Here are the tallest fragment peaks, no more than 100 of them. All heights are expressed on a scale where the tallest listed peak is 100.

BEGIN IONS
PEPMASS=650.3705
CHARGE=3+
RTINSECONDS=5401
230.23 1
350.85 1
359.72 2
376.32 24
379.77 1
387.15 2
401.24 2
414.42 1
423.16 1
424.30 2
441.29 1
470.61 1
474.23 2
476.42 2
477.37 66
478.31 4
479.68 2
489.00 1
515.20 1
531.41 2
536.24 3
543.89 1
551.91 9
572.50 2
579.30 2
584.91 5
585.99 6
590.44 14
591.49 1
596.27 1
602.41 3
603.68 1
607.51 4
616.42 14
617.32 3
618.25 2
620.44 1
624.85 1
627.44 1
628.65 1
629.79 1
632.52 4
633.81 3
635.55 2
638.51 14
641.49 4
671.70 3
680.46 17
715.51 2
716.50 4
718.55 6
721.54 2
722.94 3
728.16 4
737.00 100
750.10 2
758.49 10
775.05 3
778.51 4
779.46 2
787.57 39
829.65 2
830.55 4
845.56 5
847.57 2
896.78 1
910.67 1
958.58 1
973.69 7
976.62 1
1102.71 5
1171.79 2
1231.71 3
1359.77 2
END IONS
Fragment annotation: 376.32 is y1, 477.37 is y2, 590.44 is y3, 718.55 is y4, 976.62 is y6, 758.49 is b5, 845.56 is b6, 973.69 is b7, 1102.71 is b8, 551.91 is b8²⁺, 1231.71 is b9, 616.42 is b9²⁺, 1359.77 is b10, 680.46 is b10²⁺, 737.00 is b11²⁺, 787.57 is b12²⁺, 572.50 is y3-H2O, 830.55 is y5-NH3, 607.51 is b9-H2O²⁺, 728.16 is b11-H2O²⁺, 778.51 is b12-H2O²⁺, 591.49 is y3 isotope
Matches:
1) (tmt)-SLTNLSQEEQITK(tmt) (prob. 99%)
Chemical formula: C78[13C]8H147N19[15N]2O29; Intensity explained: 74%; Backbone bonds with an ion: 8 of 12; From protein: tRNA (cytosine(38)-C(5))-methyltransferase (TRDMT1, O14717); Location: 322-334; Order not shown by the fragments: S1-L5

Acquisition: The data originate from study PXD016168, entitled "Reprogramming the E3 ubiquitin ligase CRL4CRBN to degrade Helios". Species of origin: Homo sapiens. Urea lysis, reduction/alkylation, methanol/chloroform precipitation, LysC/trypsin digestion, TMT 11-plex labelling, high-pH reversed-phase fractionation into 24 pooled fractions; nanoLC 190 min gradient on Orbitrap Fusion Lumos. Experimental condition: run type: fraction series; strain: Jurkat; material: cells; health: T-cell acute lymphoblastic leukemia cell line; time: 4 hours; tmt channels: vehicle (DMSO) x3, ALV1 1 µM, ALV2 1 µM; fraction: 16. Digestion protease: trypsin. How were the spectra acquired? On Orbitrap Fusion Lumos, using CID. Fragments were measured at unit resolution, so match them within 0.5 m/z.